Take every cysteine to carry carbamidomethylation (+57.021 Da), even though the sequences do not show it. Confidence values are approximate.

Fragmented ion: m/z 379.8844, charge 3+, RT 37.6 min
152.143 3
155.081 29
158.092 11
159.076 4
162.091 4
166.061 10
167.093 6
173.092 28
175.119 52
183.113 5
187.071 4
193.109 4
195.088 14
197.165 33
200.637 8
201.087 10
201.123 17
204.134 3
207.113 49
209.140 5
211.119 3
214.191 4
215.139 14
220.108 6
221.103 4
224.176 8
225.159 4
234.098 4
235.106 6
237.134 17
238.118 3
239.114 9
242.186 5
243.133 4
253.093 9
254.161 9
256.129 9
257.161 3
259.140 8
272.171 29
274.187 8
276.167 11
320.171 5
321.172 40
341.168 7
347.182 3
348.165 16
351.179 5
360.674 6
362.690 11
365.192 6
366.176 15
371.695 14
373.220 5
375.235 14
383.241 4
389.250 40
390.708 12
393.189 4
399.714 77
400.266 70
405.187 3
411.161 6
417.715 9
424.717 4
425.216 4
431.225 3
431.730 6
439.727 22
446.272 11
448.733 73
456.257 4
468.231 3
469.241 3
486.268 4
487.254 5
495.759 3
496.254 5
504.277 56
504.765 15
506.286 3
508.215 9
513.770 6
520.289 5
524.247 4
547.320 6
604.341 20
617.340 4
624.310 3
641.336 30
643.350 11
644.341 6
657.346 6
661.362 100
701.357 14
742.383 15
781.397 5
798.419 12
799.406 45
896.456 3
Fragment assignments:
mz,ion
158.092,y1-17
175.119,y1
214.191,a2
224.176,b2-18
225.159,b2-17
238.118,internal PGT-18
242.186,b2
256.129,internal PGT
259.140,y2-17
276.167,y2
321.172,y5^2+
362.690,y6-18^2+
366.176,internal HDI
371.695,y6^2+
389.250,y3
393.189,internal PGTH
411.161,internal GTHD
439.727,y8-18^2+
448.733,y8^2+
486.268,y4-18
487.254,y4-17
504.277,y4
508.215,internal PGTHD
617.340,b6-17
624.310,y5-17
641.336,y5
742.383,y6
781.397,y7-18
799.406,y7
896.456,y8
Candidate: KIPGTHDITR (secure, 99%)
Modified residues: none
Molecular formula: C49H84N16O15
From protein: Xanthine dehydrogenase family protein, medium subunit (SPOA0412, Q5LKG9)
Residues: 51-60
Measured neutral mass: 1136.631 Da
Another precursor seems to contribute: IEVHGGTATVR/3 at m/z 380.54, with b2 243.133, y2 274.187, y3 375.235, y4 446.272, y5 547.320, y6 604.341, y7 661.362, y8 798.419

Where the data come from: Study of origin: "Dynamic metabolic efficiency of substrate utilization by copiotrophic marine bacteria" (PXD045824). The study covers Alteromonas macleodii and Ruegeria pomeroyi DSS-3. The sample: strain: DSS-3; material: cells; medium: glucose + acetate. The peptides come from proteins digested with trypsin. The instrument in this experiment was Orbitrap Fusion.